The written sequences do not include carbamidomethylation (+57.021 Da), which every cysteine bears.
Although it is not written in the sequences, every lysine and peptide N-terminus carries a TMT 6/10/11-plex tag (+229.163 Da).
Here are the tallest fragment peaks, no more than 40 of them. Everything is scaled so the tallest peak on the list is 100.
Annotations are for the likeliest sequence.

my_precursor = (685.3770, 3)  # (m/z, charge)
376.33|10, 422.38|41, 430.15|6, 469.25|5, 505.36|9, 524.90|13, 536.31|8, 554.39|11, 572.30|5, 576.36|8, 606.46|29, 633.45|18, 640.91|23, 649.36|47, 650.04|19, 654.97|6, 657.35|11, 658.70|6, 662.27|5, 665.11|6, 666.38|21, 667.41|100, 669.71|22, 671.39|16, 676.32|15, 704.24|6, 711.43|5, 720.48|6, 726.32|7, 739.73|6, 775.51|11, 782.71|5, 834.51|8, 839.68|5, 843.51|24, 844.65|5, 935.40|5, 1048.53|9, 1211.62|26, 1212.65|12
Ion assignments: 376.33 [y1] | 422.38 [y6(2+)] | 505.36 [y2] | 524.90 [b7(2+)] | 576.36 [y3] | 606.46 [b8(2+)] | 633.45 [y4] | 654.97 [b9(2+)] | 711.43 [b10(2+)] | 775.51 [b12(2+)] | 843.51 [y6] | 844.65 [y6+i] | 935.40 [b6] | 1048.53 [b7] | 1211.62 [b8] | 1212.65 [b8+i]
Peptide call: NLSFDELYPLGAEK
ID confidence: secure, 99%
Elemental formula: C89[13C]8H150N18[15N]2O28
Theoretical neutral mass: 2053.1138 Da
Error: -2.2 ppm
Matched intensity: 38%
From protein: Protein ELYS (Ahctf1, Q8CJF7)

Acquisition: Taxonomy: Mus musculus. Conditions of this sample: strain: embryonic stem cells; material: cells; extract: CAPTURE2.0 biotin pull-down (biotinylated dCas9 with MIR-targeting sgRNAs). Cleavage enzyme: trypsin. Tandem mass spectra were obtained on Orbitrap Eclipse by means of CID fragmentation. Fragment masses are of low resolution, good to about 0.5 m/z.